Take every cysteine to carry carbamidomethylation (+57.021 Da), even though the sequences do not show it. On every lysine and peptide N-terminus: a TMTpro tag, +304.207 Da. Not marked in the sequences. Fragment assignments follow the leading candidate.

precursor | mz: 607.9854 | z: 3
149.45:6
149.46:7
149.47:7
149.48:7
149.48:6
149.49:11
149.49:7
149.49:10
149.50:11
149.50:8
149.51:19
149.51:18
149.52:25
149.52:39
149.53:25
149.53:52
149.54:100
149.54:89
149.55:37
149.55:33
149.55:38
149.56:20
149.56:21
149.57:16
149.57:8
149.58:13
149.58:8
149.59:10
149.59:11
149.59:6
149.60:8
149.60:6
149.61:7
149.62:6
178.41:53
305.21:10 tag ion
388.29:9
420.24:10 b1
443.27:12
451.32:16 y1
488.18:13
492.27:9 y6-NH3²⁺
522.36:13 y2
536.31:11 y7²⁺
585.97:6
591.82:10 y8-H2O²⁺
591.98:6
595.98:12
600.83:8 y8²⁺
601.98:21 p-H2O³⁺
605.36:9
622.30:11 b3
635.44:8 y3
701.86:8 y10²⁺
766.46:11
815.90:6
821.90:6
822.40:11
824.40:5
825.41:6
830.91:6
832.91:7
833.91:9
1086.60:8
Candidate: DSDEADLVLAK with a calcium ion in place of two protons (+37.947 Da); the site is not settled [40%]
Precursor neutral mass: 1820.934 Da

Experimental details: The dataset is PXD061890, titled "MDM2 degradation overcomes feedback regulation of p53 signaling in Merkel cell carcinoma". Species: Homo sapiens. The digestion used trypsin. MS instrument: Orbitrap Fusion Lumos | fragmentation: HCD.